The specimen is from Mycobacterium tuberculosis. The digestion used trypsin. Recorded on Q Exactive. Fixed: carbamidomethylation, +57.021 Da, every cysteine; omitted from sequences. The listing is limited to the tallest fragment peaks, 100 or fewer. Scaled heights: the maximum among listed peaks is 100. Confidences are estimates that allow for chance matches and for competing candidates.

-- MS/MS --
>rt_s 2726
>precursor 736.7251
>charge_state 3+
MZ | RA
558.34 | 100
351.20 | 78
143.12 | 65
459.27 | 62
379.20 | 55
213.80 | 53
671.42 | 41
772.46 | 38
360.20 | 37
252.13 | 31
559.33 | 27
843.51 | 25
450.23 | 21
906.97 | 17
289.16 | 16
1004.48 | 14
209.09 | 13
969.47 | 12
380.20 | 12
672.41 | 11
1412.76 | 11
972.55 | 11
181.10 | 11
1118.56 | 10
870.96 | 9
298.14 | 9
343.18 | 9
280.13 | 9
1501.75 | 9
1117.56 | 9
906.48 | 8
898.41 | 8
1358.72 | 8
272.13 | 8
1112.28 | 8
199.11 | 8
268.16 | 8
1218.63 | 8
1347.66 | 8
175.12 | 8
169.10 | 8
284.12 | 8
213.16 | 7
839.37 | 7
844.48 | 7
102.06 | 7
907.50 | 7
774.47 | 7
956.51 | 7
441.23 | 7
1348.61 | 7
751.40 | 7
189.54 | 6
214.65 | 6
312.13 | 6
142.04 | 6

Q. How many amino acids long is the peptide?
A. 22 residues.

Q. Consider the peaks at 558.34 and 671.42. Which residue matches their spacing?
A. The gap is 113.08, which matches leucine or isoleucine (L/I), residue mass 113.08.

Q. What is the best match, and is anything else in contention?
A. EPAVAGDRPELTEATIVVAGGR
Reliability: 0.99

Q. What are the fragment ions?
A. a1 = 102.06 | internal-PA = 169.10 | y1 = 175.12 | a2 = 199.11 | b2-H2O = 209.09 | internal-IV = 213.16 | internal-PAV = 268.16 | y3-NH3 = 272.13 | b3-H2O = 280.13 | y3 = 289.16 | b3 = 298.14 | y4-NH3 = 343.18 | y4 = 360.20 | b4-H2O = 379.20 | b5-H2O = 450.23 | y5 = 459.27 | y6 = 558.34 | y7 = 671.42 | y8 = 772.46 | y9 = 843.51 | y17^2+ = 870.96 | y18^2+ = 906.48 | y18^2+ isotope = 906.97 | y10 = 972.55 | b10-H2O = 1004.48 | b11-H2O = 1117.56 | b11-NH3 = 1118.56 | b12-H2O = 1218.63 | b13-H2O = 1347.66 | b13-NH3 = 1348.61 | y14 = 1412.76